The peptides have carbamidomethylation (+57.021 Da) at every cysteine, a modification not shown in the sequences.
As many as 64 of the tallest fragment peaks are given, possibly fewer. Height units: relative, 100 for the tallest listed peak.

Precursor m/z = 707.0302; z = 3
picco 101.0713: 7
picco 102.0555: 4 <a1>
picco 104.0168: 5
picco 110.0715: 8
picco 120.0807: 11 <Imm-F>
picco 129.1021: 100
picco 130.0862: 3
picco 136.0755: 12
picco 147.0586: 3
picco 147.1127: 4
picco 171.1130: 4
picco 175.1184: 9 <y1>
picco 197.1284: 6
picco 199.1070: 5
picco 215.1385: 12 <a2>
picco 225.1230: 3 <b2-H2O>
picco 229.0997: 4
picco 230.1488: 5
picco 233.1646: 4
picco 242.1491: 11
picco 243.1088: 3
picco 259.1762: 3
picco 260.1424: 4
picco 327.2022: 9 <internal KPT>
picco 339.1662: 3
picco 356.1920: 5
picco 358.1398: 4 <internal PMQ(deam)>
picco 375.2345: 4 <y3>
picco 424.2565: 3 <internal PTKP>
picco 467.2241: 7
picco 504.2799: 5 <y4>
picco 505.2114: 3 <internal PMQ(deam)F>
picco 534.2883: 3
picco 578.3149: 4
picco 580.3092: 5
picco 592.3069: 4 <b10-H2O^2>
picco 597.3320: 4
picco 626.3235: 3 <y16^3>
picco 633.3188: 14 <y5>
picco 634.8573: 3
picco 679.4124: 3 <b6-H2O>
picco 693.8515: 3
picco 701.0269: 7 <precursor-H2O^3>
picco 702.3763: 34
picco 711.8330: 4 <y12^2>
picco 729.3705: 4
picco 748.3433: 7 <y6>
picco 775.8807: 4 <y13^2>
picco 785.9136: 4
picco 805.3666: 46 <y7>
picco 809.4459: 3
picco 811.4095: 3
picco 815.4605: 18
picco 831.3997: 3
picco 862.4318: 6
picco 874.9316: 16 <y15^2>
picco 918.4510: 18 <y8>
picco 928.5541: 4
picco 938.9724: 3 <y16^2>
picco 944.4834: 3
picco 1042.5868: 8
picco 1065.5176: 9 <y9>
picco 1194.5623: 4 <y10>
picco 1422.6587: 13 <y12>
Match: ELKPTKPMQ(deam)FLGDEETVR - 0.99
Modifications: deamidation on Q9; Theoretical neutral mass: 2118.0667 Da; Matched intensity: 41%; Protein match: Phosphoglycerate mutase 2 (PGAM2, P15259); Measured neutral mass: 2118.069 Da

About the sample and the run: The analysed material came from Homo sapiens. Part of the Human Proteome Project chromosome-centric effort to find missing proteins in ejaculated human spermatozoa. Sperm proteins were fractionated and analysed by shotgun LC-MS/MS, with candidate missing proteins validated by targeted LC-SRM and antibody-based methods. The sample: material: ejaculated spermatozoa. Proteolysis was carried out with trypsin. The technique used to fragment the peptides was HCD.